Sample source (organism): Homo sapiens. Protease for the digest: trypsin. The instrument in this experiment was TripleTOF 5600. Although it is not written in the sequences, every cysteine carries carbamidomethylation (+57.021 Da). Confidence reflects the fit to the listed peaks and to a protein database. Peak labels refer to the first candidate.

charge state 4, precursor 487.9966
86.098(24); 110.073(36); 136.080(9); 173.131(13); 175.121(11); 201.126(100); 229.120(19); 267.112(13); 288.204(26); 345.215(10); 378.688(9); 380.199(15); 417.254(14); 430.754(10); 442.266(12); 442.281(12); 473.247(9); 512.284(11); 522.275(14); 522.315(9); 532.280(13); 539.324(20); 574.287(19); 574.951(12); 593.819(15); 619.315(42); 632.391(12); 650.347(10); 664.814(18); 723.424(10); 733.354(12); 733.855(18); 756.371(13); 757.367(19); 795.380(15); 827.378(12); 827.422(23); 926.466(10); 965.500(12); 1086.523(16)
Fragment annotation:
201.126: a2
619.315: y5
110.073: imm(H)
288.204: y2
86.098: imm(L/I)
827.422: y7
229.120: b2
574.287: y15+++
733.855: y12++ isotope
664.814: y11++
1086.523: y9
380.199: int(LHE)
417.254: y3
756.371: y6
532.280: y4
267.112: int(HE)
733.354: y12++
175.121: y1
926.466: y8
473.247: b13+++
378.688: y6++
Hits:
- DLAALHEICVAHSDELR: 99%
Molecular formula: C82H133N25O28S
Monoisotopic mass: 1947.9473 Da
Precursor error: +5.1 ppm
Backbone bonds with an ion: 12 of 16
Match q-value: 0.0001
From protein: Ras GTPase-activating protein 1 (RASA1, P20936)
Protein positions: 994-1010
Taxon: Homo sapiens
Precursor neutral mass: 1947.957 Da
Order taken from the database: D1-L2, A3-L5, E7-I8